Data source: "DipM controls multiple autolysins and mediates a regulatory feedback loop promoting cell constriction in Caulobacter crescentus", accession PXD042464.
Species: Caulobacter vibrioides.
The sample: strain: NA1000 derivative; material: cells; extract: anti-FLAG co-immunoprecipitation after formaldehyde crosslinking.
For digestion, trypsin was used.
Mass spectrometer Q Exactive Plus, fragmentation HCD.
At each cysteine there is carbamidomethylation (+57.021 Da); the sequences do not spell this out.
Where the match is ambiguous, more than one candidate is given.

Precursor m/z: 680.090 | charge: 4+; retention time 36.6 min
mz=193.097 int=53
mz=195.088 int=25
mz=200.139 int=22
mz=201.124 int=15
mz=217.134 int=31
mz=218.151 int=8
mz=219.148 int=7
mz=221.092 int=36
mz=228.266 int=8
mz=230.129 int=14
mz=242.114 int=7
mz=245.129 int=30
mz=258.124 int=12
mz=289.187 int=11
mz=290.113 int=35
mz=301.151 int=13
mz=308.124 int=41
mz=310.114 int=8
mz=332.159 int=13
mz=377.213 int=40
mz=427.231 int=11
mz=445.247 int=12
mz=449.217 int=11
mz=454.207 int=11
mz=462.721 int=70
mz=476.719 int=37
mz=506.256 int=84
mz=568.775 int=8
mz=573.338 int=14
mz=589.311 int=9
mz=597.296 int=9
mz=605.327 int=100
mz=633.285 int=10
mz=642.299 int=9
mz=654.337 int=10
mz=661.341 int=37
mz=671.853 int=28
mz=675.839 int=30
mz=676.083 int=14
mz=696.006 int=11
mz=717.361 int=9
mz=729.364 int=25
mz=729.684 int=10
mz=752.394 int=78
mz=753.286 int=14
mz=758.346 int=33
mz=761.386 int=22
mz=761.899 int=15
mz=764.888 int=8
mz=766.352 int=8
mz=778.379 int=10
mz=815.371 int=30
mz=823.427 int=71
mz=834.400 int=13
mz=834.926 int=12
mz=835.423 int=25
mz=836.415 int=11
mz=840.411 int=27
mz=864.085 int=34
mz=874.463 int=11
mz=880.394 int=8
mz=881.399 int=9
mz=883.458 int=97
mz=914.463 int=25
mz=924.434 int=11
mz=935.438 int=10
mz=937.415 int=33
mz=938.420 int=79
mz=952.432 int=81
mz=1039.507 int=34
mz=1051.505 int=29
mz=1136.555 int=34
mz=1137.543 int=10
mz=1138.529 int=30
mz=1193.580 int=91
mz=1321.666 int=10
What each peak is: 377.213 [y3], 506.256 [y4], 605.327 [y5], 752.394 [y6], 823.427 [y7], 1039.507 [y9], 1136.555 [y10], 568.775 [y10++], 1193.580 [y11], 597.296 [y11++], 1321.666 [y12], 661.341 [y12++], 761.386 [y14++], 834.926 [y15++], 883.458 [y16++], 589.311 [y16+++], 200.139 [b2], 758.346 [b6], 815.371 [b7], 952.432 [b8], 476.719 [b8++], 642.299 [b11++], 935.438 [y8-NH3], 874.463 [y16-H2O++], 633.285 [b11-H2O++], 924.434 [a8], 675.839 [precursor-NH3++++], 195.088 [internal GH], 201.124 [internal SI], 217.134 [internal PF-CO], 230.129 [internal AW-CO], 242.114 [internal GPS], 245.129 [internal PF], 258.124 [internal AW], 310.114 [internal DGH], 332.159 [internal PFS], 445.247 [internal PFSI], 573.338 [internal PFSIK]
Peptide call: KAWEQDGHPFSIKGPSEAFVETTR (prob. 0.99)
Molecular formula: C122H181N33O38
Calculated mass: 2716.3245 Da
Intensity explained: 60%
Cleavages seen: 16 of 23
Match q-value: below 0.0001
Source protein: STAS domain protein (CCNA_00440, A0A0H3C3R0)